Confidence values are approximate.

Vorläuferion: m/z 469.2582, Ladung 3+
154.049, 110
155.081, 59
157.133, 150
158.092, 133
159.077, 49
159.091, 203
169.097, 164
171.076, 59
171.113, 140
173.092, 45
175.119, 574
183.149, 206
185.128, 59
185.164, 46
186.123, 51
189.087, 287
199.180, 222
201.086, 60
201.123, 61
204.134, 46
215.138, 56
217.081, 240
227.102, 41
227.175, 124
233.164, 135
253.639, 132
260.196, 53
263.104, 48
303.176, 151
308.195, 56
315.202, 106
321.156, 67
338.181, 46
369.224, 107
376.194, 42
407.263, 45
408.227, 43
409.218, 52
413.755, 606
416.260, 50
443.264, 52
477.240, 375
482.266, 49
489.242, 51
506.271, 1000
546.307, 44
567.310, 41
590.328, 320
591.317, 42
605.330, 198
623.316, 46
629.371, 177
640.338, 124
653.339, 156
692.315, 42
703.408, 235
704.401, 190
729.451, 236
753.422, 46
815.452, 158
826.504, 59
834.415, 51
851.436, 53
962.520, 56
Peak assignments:
y1-NH3: 158.092
b2: 171.113
y1: 175.119
y4^2+: 253.639
y2-NH3: 321.156
y2: 338.181
y3: 409.218
y4-NH3: 489.242
y4: 506.271
b6-NH3: 623.316
b6: 640.338
y5: 653.339
b7: 753.422
Peptide: VALNQNLFPAYR 99%
Modifications: none | Elemental formula: C65H100N18O17 | Calculated monoisotopic mass: 1404.7514 Da | Explained intensity: 29% | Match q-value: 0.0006 | Protein match: 7-alpha-hydroxysteroid dehydrogenase, putative (SPO3654, Q5LMA9) | Protein positions: 109-120

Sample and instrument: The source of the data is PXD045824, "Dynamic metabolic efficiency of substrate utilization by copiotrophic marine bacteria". Species in the dataset: Alteromonas macleodii and Ruegeria pomeroyi DSS-3. Sample conditions: strain: DSS-3; material: cells; medium: acetate. The digestion used trypsin. Mass spectrometer used: Orbitrap Fusion.